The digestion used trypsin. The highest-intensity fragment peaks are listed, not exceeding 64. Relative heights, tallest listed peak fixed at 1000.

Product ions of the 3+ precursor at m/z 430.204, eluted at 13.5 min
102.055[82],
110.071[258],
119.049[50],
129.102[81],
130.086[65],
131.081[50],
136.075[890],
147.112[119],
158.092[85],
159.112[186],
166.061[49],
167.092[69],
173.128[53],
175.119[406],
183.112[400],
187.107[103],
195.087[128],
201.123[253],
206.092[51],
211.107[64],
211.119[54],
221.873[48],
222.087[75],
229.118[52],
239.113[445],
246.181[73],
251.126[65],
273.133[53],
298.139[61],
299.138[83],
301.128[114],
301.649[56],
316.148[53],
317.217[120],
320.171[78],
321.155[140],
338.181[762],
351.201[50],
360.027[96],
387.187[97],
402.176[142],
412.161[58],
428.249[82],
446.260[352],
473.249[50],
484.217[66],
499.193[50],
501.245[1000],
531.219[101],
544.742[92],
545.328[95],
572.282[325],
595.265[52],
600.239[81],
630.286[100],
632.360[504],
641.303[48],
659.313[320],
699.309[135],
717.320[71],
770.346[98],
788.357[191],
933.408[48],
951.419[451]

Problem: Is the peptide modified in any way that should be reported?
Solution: No, there is none to report.

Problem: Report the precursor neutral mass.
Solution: Evaluating 3 × (m/z − 1.00728) gives 1287.590 Da.

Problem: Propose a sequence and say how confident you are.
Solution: VTHYESAYYR
How sure: secure, 99%
Runners-up: none

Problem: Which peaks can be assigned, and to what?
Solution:
501.245 → b4
136.075 → immonium Y
338.181 → b3
951.419 → b8
239.113 → int. TH
175.119 → y1
183.112 → b2-H2O
572.282 → y4
659.313 → y5
110.071 → immonium H
201.123 → b2
788.357 → b7
402.176 → int. THY
321.155 → y2-NH3
699.309 → b6-H2O
301.128 → int. HY
531.219 → int. THYE
630.286 → b5
770.346 → b7-H2O
544.742 → y8++
158.092 → y1-NH3
102.055 → immonium E
320.171 → b3-H2O
717.320 → b6
484.217 → y3-NH3
251.126 → b4++
211.119 → int. TH-CO
273.133 → int. HY-CO
173.128 → a2
595.265 → y9++
473.249 → a4
641.303 → y5-H2O
933.408 → b8-H2O

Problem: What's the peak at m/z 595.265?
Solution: The peak at m/z 595.265 is assigned to y9++, which represents the last 9 residues (THYESAYYR), charge 2+.

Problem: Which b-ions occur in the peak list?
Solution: b2, b3, b4, b5, b6, b7 and b8.

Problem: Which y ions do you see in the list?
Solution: y1, y4, y5, y8 and y9.

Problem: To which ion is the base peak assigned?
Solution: The peak at m/z 501.245 is the ion b4, which here means the first 4 residues (VTHY), charge 1+.